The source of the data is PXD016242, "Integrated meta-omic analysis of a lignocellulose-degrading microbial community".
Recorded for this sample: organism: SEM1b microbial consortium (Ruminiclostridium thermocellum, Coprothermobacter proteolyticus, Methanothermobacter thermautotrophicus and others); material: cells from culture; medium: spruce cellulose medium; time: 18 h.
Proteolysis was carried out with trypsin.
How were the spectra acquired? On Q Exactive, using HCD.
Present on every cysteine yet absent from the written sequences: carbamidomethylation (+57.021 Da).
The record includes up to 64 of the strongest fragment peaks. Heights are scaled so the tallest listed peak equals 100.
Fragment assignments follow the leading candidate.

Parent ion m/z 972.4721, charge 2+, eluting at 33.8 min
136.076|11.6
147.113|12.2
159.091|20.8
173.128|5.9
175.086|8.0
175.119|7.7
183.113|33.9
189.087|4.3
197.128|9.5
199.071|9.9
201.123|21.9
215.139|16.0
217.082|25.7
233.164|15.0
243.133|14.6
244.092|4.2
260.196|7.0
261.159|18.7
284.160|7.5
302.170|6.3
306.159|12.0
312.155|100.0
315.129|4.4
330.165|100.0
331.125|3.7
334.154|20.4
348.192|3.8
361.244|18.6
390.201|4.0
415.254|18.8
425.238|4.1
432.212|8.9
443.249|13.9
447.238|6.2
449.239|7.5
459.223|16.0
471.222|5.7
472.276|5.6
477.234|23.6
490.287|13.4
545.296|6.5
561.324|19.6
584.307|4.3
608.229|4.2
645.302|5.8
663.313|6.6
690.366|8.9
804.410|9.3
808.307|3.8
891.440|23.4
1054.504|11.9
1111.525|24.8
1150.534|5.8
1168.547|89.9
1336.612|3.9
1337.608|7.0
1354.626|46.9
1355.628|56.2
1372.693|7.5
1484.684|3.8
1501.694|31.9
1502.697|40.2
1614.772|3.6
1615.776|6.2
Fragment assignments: immonium Y at 136.08, y1 at 147.11, immonium W at 159.09, a2 at 173.13, b2-H2O at 183.11, internal SE-CO at 189.09, internal TL-H2O at 197.13, internal SE-H2O at 199.07, b2 at 201.12, internal TL at 215.14, internal SE at 217.08, internal IF-CO at 233.16, internal EI at 243.13, internal NE at 244.09, y2 at 260.20, internal IF at 261.16, a3 at 302.17, internal FW-CO at 306.16, b3-H2O at 312.16, internal NEA at 315.13, b3 at 330.17, internal SNE at 331.13, internal FW at 334.15, y3 at 361.24, internal EIF at 390.20, a4 at 415.25, b4-H2O at 425.24, b4 at 443.25, internal IFW at 447.24, y4-H2O at 472.28, internal SEIF at 477.23, y4 at 490.29, y5 at 561.32, y6 at 690.37, y7 at 804.41, y8 at 891.44, y9 at 1054.50, y10 at 1111.53, y11-H2O at 1150.53, y11 at 1168.55, y12-H2O at 1336.61, y12-NH3 at 1337.61, y12 at 1354.63, y12 iso1 at 1355.63, y13 at 1501.69, y13 iso1 at 1502.70, y14 at 1614.77, y14 iso1 at 1615.78
Plausible peptides:
  ISEIFWGGYSNEAETLK - 99%
PTMs: none | Molecular formula: C89H130N20O29 | Calculated mass: 1942.9313 Da | Share of listed intensity explained: 90% | Bonds covered: 15 of 16 | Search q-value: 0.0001 | Protein match: Threonine synthase (Cthe_1381, A3DF84) | Residues: 368-384 | Measured neutral mass: 1942.930 Da